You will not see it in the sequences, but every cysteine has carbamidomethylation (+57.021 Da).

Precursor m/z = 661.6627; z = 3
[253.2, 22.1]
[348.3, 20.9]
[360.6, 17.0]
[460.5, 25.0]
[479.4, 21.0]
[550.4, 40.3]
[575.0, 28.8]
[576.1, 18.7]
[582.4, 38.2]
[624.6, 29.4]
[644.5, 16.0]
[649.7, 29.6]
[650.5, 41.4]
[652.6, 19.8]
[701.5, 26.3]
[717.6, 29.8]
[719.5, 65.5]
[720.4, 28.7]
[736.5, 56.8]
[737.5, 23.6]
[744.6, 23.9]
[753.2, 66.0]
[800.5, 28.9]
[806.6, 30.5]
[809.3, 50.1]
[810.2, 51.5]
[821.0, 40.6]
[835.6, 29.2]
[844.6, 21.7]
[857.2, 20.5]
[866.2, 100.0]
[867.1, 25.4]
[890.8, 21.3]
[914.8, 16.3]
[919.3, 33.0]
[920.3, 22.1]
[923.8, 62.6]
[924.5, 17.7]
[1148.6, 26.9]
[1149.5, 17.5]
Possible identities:
1. HDILAWVNDSIHTNYGK, probability 0.99
Modified residues: none
Molecular formula: C89H131N25O27
Calculated monoisotopic mass: 1981.9646 Da
Error: +0.8 ppm
Observed mass: 1981.966 Da
Ions assigned: y15^2 (866.2) | y13^2 (753.2) | y6 (719.5) | y16^2 (923.8) | b6 (736.5) | b14^2 or y14^2 (809.3) | b5 (550.4) | y5 (582.4) | b16^2 (919.3) | y12^2 (717.6) | y11^2 (624.6) | b7 (835.6) | y10^2 (575.0) | y6 isotope (720.4) | y10 (1148.6) | b12^2 (701.5) | y8^2 (460.5) | b6 isotope (737.5) | b2 (253.2) | b15^2 (890.8) | b4 (479.4) | b3-H2O (348.3) | y15-H2O^2 (857.2) | y10 isotope (1149.5)

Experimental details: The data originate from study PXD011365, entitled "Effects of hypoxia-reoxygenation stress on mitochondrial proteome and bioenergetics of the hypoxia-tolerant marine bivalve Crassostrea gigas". Sample species: Magallana gigas. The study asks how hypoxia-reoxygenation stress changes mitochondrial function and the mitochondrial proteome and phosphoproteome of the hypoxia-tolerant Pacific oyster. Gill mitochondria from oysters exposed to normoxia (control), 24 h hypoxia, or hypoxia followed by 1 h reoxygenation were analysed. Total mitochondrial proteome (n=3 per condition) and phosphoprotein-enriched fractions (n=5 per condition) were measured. Sample conditions: material: gill mitochondria; extract: phosphoprotein-enriched mitochondrial proteins. Enzyme used for proteolysis: trypsin. Expect fragment mass errors of up to 0.5 m/z.